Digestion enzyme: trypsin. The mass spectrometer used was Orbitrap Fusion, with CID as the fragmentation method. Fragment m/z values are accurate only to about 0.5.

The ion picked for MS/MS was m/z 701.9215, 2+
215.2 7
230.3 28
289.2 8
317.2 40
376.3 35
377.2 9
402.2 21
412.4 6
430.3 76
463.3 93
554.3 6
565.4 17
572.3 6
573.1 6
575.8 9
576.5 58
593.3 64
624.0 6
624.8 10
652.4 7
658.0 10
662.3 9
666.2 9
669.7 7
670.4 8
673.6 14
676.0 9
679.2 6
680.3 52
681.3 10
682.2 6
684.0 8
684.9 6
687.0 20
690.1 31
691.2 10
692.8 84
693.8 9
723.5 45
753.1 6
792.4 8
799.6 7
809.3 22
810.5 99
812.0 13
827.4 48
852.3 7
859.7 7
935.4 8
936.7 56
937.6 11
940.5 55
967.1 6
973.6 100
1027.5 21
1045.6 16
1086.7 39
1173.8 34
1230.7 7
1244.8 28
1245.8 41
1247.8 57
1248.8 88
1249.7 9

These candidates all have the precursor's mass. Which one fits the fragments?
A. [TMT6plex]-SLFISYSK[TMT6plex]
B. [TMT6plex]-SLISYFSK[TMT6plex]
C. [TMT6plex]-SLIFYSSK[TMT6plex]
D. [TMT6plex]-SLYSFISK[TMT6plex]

Candidate D. Tally of matched b and y ions: 9 for A, 8 for B, 9 for C and 14 for D.

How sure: secure
Peak assignments: 376.3 y1 | 463.3 y2 | 576.5 y3 | 723.5 y4 | 810.5 y5 | 973.6 y6 | 1086.7 y7 | 317.2 b1 | 430.3 b2 | 593.3 b3 | 680.3 b4 | 827.4 b5 | 940.5 b6 | 1027.5 b7 | 792.4 y5-H2O | 412.4 b2-H2O | 289.2 a1 | 402.2 a2 | 565.4 a3 | 652.4 a4 | 692.8 prec-H2O²⁺ | 377.2 y1+i | 681.3 b4+i